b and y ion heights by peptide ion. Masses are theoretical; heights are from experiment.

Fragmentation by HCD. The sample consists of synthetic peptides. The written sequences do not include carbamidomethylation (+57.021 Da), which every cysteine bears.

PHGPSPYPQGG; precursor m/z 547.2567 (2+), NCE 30
#1 Mz: 133.061; height: 60; assignment: y2
#2 Mz: 235.119; height: 90; assignment: b2
#3 Mz: 261.119; height: 70; assignment: y3
#4 Mz: 287.143; height: 80; assignment: b6^2+
#5 Mz: 292.140; height: 30; assignment: b3
#6 Mz: 358.172; height: 670; assignment: y4
#7 Mz: 368.674; height: 70; assignment: b7^2+
#8 Mz: 417.201; height: 110; assignment: b8^2+
#9 Mz: 476.225; height: 100; assignment: b5
#10 Mz: 481.230; height: 110; assignment: b9^2+
#11 Mz: 509.741; height: 50; assignment: b10^2+
#12 Mz: 521.235; height: 10; assignment: y5
#13 Mz: 573.278; height: 30; assignment: b6
#14 Mz: 618.288; height: 40; assignment: y6
#15 Mz: 736.341; height: 1000; assignment: b7
#16 Mz: 833.394; height: 20; assignment: b8
#17 Mz: 961.453; height: 60; assignment: b9

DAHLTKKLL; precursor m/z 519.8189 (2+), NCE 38
#1 Mz: 132.102; height: 100; assignment: y1
#2 Mz: 187.071; height: 40; assignment: b2
#3 Mz: 245.186; height: 210; assignment: y2
#4 Mz: 324.130; height: 1000; assignment: b3
#5 Mz: 373.281; height: 160; assignment: y3
#6 Mz: 397.730; height: 160; assignment: b7^2+
#7 Mz: 426.787; height: 220; assignment: y7^2+
#8 Mz: 437.214; height: 240; assignment: b4
#9 Mz: 454.272; height: 210; assignment: b8^2+
#10 Mz: 462.305; height: 50; assignment: y8^2+
#11 Mz: 501.376; height: 60; assignment: y4
#12 Mz: 538.262; height: 140; assignment: b5
#13 Mz: 602.424; height: 110; assignment: y5
#14 Mz: 666.357; height: 50; assignment: b6
#15 Mz: 715.508; height: 70; assignment: y6
#16 Mz: 794.452; height: 50; assignment: b7
#17 Mz: 852.567; height: 10; assignment: y7

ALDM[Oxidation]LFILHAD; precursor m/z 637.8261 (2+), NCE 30
#1 Mz: 185.128; height: 470; assignment: b2
#2 Mz: 205.082; height: 60; assignment: y2
#3 Mz: 300.155; height: 460; assignment: b3
#4 Mz: 342.141; height: 1000; assignment: y3
#5 Mz: 447.191; height: 250; assignment: b4
#6 Mz: 455.225; height: 540; assignment: y4
#7 Mz: 488.252; height: 90; assignment: y8^2+
#8 Mz: 545.766; height: 60; assignment: y9^2+
#9 Mz: 560.275; height: 120; assignment: b5
#10 Mz: 568.309; height: 470; assignment: y5
#11 Mz: 707.343; height: 110; assignment: b6
#12 Mz: 715.377; height: 890; assignment: y6
#13 Mz: 820.427; height: 80; assignment: b7
#14 Mz: 828.461; height: 470; assignment: y7
#15 Mz: 975.497; height: 210; assignment: y8
#16 Mz: 1090.524; height: 540; assignment: y9

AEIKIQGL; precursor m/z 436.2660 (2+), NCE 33
#1 Mz: 132.102; height: 620; assignment: y1
#2 Mz: 189.123; height: 420; assignment: y2
#3 Mz: 201.087; height: 1000; assignment: b2
#4 Mz: 314.171; height: 80; assignment: b3
#5 Mz: 317.182; height: 300; assignment: y3
#6 Mz: 430.266; height: 130; assignment: y4
#7 Mz: 442.266; height: 30; assignment: b4
#8 Mz: 555.350; height: 120; assignment: b5
#9 Mz: 558.361; height: 560; assignment: y5
#10 Mz: 671.445; height: 710; assignment: y6
#11 Mz: 683.409; height: 80; assignment: b6
#12 Mz: 740.430; height: 80; assignment: b7
#13 Mz: 800.488; height: 60; assignment: y7

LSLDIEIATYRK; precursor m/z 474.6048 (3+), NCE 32
#1 Mz: 147.113; height: 30; assignment: y1
#2 Mz: 201.123; height: 840; assignment: b2
#3 Mz: 284.166; height: 30; assignment: y4^2+
#4 Mz: 303.214; height: 30; assignment: y2
#5 Mz: 314.207; height: 20; assignment: b3
#6 Mz: 319.685; height: 30; assignment: y5^2+
#7 Mz: 376.227; height: 80; assignment: y6^2+
#8 Mz: 429.234; height: 130; assignment: b4
#9 Mz: 440.748; height: 90; assignment: y7^2+
#10 Mz: 466.277; height: 120; assignment: y3
#11 Mz: 497.290; height: 210; assignment: y8^2+
#12 Mz: 554.803; height: 210; assignment: y9^2+
#13 Mz: 567.325; height: 450; assignment: y4
#14 Mz: 611.346; height: 190; assignment: y10^2+
#15 Mz: 638.362; height: 1000; assignment: y5
#16 Mz: 654.862; height: 280; assignment: y11^2+
#17 Mz: 671.361; height: 50; assignment: b6
#18 Mz: 751.446; height: 710; assignment: y6
#19 Mz: 880.489; height: 760; assignment: y7
#20 Mz: 993.573; height: 190; assignment: y8
#21 Mz: 1108.600; height: 310; assignment: y9

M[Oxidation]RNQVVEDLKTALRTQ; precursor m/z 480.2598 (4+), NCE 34
#1 Mz: 147.076; height: 140; assignment: y1
#2 Mz: 209.597; height: 30; assignment: b3^2+
#3 Mz: 248.124; height: 40; assignment: y2
#4 Mz: 273.626; height: 230; assignment: b4^2+
#5 Mz: 304.144; height: 30; assignment: b2
#6 Mz: 323.160; height: 40; assignment: b5^2+
#7 Mz: 404.225; height: 80; assignment: y3
#8 Mz: 409.248; height: 140; assignment: y7^2+
#9 Mz: 418.187; height: 200; assignment: b3
#10 Mz: 425.242; height: 10; assignment: y11^3+
#11 Mz: 458.265; height: 10; assignment: y12^3+
#12 Mz: 465.790; height: 190; assignment: y8^2+
#13 Mz: 517.309; height: 170; assignment: y4
#14 Mz: 523.304; height: 140; assignment: y9^2+
#15 Mz: 546.245; height: 710; assignment: b4
#16 Mz: 587.825; height: 340; assignment: y10^2+
#17 Mz: 588.346; height: 480; assignment: y5
#18 Mz: 637.359; height: 590; assignment: y11^2+
#19 Mz: 645.314; height: 190; assignment: b5
#20 Mz: 686.893; height: 80; assignment: y12^2+
#21 Mz: 689.394; height: 1000; assignment: y6
#22 Mz: 744.382; height: 20; assignment: b6
#23 Mz: 817.489; height: 320; assignment: y7
#24 Mz: 930.573; height: 70; assignment: y8
#25 Mz: 988.452; height: 10; assignment: b8
#26 Mz: 1045.600; height: 80; assignment: y9
#27 Mz: 1174.643; height: 40; assignment: y10

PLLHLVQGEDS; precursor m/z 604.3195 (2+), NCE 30
#1 Mz: 106.050; height: 320; assignment: y1
#2 Mz: 211.144; height: 180; assignment: b2
#3 Mz: 221.077; height: 1000; assignment: y2
#4 Mz: 287.689; height: 60; assignment: b5^2+
#5 Mz: 324.228; height: 80; assignment: b3
#6 Mz: 337.223; height: 50; assignment: b6^2+
#7 Mz: 350.119; height: 50; assignment: y3
#8 Mz: 401.253; height: 380; assignment: b7^2+
#9 Mz: 407.141; height: 90; assignment: y4
#10 Mz: 429.763; height: 170; assignment: b8^2+
#11 Mz: 461.287; height: 410; assignment: b4
#12 Mz: 494.285; height: 250; assignment: b9^2+
#13 Mz: 535.199; height: 190; assignment: y5
#14 Mz: 551.798; height: 480; assignment: b10^2+
#15 Mz: 574.371; height: 770; assignment: b5
#16 Mz: 634.268; height: 50; assignment: y6
#17 Mz: 673.440; height: 820; assignment: b6
#18 Mz: 801.498; height: 560; assignment: b7
#19 Mz: 858.520; height: 240; assignment: b8
#20 Mz: 987.562; height: 390; assignment: b9
#21 Mz: 997.495; height: 60; assignment: y9
#22 Mz: 1102.589; height: 100; assignment: b10
#23 Mz: 1110.579; height: 30; assignment: y10

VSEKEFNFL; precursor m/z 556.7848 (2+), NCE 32
#1 Mz: 132.102; height: 410; assignment: y1
#2 Mz: 187.108; height: 290; assignment: b2
#3 Mz: 279.170; height: 490; assignment: y2
#4 Mz: 316.150; height: 30; assignment: b3
#5 Mz: 417.703; height: 70; assignment: b7^2+
#6 Mz: 444.245; height: 90; assignment: b4
#7 Mz: 573.288; height: 190; assignment: b5
#8 Mz: 720.356; height: 230; assignment: b6
#9 Mz: 797.419; height: 110; assignment: y6
#10 Mz: 834.399; height: 1000; assignment: b7
#11 Mz: 926.462; height: 190; assignment: y7
#12 Mz: 981.468; height: 200; assignment: b8
#13 Mz: 1013.494; height: 440; assignment: y8